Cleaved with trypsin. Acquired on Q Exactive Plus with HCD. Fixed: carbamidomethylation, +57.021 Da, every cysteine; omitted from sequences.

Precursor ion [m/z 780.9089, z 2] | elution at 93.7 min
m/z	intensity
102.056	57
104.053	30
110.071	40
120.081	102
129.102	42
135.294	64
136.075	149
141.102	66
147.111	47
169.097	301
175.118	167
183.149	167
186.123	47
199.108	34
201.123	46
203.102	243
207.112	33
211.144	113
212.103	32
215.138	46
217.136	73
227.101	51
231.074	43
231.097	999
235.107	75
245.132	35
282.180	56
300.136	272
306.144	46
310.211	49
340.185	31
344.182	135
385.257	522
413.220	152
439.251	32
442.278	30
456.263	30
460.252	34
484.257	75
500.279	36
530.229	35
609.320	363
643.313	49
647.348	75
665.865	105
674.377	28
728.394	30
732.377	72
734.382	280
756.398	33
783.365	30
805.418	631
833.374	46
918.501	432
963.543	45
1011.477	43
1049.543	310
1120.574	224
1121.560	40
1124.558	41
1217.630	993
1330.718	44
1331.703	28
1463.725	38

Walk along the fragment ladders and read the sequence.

The uncharged mass of the precursor at m/z 780.9089 (2+) is 1559.803 Da.

y ions in order from the C-terminus, measured from water plus a proton (19.018):
y1 175.118: +156.100 = R
y3 385.257: +210.139 = possibly L/I + P
y4 500.279: +115.022 = D
y5 647.348: +147.069 = F
y6 734.382: +87.034 = S
y7 805.418: +71.036 = A
y8 918.501: +113.083 = L/I
y9 1049.543: +131.042 = M
y10 1120.574: +71.031 = A
y11 1217.630: +97.056 = P
y12 1330.718: +113.088 = L/I
Between the last y ion and the whole peptide (MH+): 230.09 = possibly E + T, or M + V

b ions in order from the N-terminus, measured from a proton (1.007):
b2 231.097: +230.090 = possibly E + T, or M + V
b3 344.182: +113.085 = L/I
b(n) 643.313: +299.131 = a stretch that the mass alone does not identify
b(n) 756.398: +113.085 = L/I

So far the sequence reads (230.090 Da)LPAMLASFD(210.139 Da)R, with masses in place of the unread parts. Mass does not tell L from I, so L stands for either.

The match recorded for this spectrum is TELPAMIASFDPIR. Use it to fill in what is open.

Gap 230.090 -> TE (230.090)
Gap 210.139 -> PI (210.137)
Peptide mass: 1559.802 Da (calculated).

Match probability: 0.99
Ion assignments: immonium E at 102.056, immonium M at 104.053, immonium F at 120.081, int PA-CO at 141.102, int PA at 169.097, y1 at 175.118, int LP-CO at 183.149, a2 at 203.102, int SF-CO at 207.112, int LP at 211.144, int MI-CO at 217.136, b2 at 231.097, int SF at 235.107, int MI at 245.132, int LPA at 282.180, int PAM at 300.136, int ASF at 306.144, int ELP at 340.185, b3 at 344.182, y3 at 385.257, int LPAM at 413.220, int PAMIA at 484.257, y4 at 500.279, y11²⁺ at 609.320, b6 at 643.313, y5 at 647.348, y12²⁺ at 665.865, y6 at 734.382, b7 at 756.398, y7 at 805.418, y8 at 918.501, y9 at 1049.543, y10 at 1120.574, y11 at 1217.630, y12 at 1330.718